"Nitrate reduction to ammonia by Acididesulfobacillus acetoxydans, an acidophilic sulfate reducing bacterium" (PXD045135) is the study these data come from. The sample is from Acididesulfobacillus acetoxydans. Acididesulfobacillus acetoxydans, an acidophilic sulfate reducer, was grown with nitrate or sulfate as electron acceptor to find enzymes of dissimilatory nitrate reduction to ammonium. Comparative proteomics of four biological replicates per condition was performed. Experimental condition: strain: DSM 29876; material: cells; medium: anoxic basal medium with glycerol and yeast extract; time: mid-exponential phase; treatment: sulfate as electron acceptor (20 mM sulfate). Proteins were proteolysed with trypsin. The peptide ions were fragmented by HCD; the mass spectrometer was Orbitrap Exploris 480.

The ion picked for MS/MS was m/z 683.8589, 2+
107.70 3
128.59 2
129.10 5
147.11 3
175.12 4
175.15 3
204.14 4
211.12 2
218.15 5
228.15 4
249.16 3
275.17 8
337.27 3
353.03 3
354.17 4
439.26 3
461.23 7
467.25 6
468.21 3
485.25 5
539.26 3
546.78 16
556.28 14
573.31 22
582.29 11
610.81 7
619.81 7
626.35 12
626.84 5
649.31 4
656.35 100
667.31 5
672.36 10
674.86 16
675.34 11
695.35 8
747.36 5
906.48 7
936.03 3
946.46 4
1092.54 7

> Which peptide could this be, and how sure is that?
DTSLRVPHGEAGK
Probability: 0.99

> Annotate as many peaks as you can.
147.11 (y1), 204.14 (y2), 275.17 (y3), 461.23 (y5), 695.35 (y7), 626.35 (y12++), 672.36 (b6), 906.48 (b8), 1092.54 (b10), 546.78 (b10++), 582.29 (b11++), 610.81 (b12++), 129.10 (y1-H2O), 467.25 (y9-NH3++), 556.28 (b5-NH3), 946.46 (b9-NH3), 674.86 (parent-H2O++), 675.34 (parent-NH3++)

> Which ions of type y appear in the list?
y1, y2, y3, y5, y7 and y12.

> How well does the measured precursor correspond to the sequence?
Error +2.3 ppm vs. calculated m/z 683.8573.

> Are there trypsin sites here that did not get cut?
The count is 1, after R5.

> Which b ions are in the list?
b6, b8, b10, b11 and b12.